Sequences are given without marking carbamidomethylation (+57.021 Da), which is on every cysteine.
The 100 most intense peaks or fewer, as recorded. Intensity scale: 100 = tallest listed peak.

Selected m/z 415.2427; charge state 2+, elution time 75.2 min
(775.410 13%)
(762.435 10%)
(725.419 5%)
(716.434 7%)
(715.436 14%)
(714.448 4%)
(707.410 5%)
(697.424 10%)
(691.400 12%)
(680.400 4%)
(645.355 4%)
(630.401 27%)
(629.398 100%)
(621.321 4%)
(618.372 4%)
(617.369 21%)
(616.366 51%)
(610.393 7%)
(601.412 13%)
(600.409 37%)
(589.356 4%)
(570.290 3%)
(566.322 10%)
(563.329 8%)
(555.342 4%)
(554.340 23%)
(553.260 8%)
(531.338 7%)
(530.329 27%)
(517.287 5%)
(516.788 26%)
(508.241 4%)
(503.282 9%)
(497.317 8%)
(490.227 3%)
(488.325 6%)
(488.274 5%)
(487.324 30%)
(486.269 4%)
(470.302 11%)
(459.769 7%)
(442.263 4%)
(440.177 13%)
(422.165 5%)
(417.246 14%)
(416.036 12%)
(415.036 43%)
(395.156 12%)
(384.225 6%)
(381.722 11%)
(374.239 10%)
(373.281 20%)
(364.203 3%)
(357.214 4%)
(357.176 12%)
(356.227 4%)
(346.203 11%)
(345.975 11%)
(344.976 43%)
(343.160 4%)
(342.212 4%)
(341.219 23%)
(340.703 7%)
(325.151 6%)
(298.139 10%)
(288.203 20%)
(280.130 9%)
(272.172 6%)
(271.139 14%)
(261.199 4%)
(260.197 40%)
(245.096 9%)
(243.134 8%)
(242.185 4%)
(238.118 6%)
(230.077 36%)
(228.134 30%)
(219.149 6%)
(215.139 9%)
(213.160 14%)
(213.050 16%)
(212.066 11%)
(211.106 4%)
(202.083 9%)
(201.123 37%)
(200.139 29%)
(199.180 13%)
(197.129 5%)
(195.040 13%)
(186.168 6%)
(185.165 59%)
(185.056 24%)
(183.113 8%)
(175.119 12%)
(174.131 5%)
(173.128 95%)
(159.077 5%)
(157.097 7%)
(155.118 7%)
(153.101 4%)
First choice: DNLNLLK
Probability: 98%
Alternative assignments: none in contention
Mods: none
Bonds covered: 5 of 6
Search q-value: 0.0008
Source protein: thioredoxin-dependent peroxiredoxin (aq_495, O66785)
Protein positions: 57-63
Precursor neutral mass: 828.471 Da
Annotated peaks: 260.20 -> y2; 600.41 -> y5; 230.08 -> b2; 487.32 -> y4; 341.22 -> int(LNL); 373.28 -> y3; 213.05 -> b2-NH3; 440.18 -> b4-NH3; 601.41 -> y5 isotope; 212.07 -> b2-H2O; 697.42 -> y6-NH3; 202.08 -> a2; 553.26 -> b5-NH3; 325.15 -> b3-H2O; 488.33 -> y4 isotope; 261.20 -> y2 isotope; 714.45 -> y6; 242.19 -> y2-H2O; 343.16 -> b3; 570.29 -> b5

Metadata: Organism: Aquifex aeolicus. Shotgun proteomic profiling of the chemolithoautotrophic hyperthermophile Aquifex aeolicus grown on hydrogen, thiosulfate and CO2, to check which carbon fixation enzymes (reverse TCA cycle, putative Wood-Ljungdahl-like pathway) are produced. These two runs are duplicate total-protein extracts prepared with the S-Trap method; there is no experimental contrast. Recorded for this sample: strain: VF5; material: cells; medium: SME mineral medium with thiosulfate under H2/CO2; time: late exponential phase; extract: total protein extract (5% SDS), S-Trap digestion. Digestion enzyme: trypsin. The measurements used Q Exactive as the mass spectrometer and HCD for fragmentation.